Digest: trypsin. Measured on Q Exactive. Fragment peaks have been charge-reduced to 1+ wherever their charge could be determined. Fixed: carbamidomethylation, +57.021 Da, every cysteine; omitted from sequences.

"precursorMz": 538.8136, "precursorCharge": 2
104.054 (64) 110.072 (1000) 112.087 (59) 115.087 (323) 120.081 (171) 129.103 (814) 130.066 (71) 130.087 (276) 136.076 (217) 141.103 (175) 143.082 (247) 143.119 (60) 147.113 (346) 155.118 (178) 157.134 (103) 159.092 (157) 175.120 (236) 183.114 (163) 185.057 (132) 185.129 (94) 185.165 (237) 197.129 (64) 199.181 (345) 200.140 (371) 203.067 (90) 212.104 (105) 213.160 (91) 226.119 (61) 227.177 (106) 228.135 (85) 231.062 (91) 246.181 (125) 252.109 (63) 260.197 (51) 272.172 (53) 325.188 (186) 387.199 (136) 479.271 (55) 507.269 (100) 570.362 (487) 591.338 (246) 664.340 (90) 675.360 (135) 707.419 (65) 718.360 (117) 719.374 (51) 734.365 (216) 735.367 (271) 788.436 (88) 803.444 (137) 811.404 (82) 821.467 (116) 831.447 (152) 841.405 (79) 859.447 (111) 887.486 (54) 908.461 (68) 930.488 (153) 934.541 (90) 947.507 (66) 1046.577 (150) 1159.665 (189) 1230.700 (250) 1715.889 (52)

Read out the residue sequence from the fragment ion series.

Neutral mass 1075.613 Da (precursor m/z 538.8136, 2+).

Beginning at water plus a proton (19.018), read the y ions from the C-terminus:
y1 147.113: +128.095 = K
y2 246.181: +99.068 = V
y? 570.362: +324.181 = an unassigned stretch
y? 707.419: +137.057 = H
y? 821.467: +114.048 = N
y? 934.541: +113.074 = L/I
MH+ - last y ion: 142.08 = maybe A + A

Reading the b ions from the N-terminus, with a proton (1.007) as the start:
b? 143.082: +142.075 = maybe A + A
b? 507.269: +364.187 = an unassigned stretch
b? 718.360: +211.091 = maybe N + P; order not shown
b? 831.447: +113.087 = L/I
Last b ion to MH+ minus water: 227.16 = maybe K + V; order not shown

Together the steps give (142.075 Da)LNH(211.091 Da)LVK, with each open stretch written as its mass. L = Leu or Ile.

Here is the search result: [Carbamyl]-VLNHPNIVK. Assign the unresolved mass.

The gap of 142.075 is [Carbamyl]-V, calculated 142.074.
The gap of 211.091 is PN, calculated 211.096.
Its calculated mass is 1075.614 Da, and the precursor gives 1075.613.

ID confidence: 90%
Fragment assignments:
- 147.113: y1
- 246.181: y2
- 570.362: y5
- 707.419: y6
- 821.467: y7
- 934.541: y8
- 143.082: b1
- 507.269: b4
- 718.360: b6
- 831.447: b7
- 129.103: y1-H2O
- 130.087: y1-NH3
- 115.087: a1
- 479.271: a4
- 325.188: internal PNI
- 110.072: imm(H)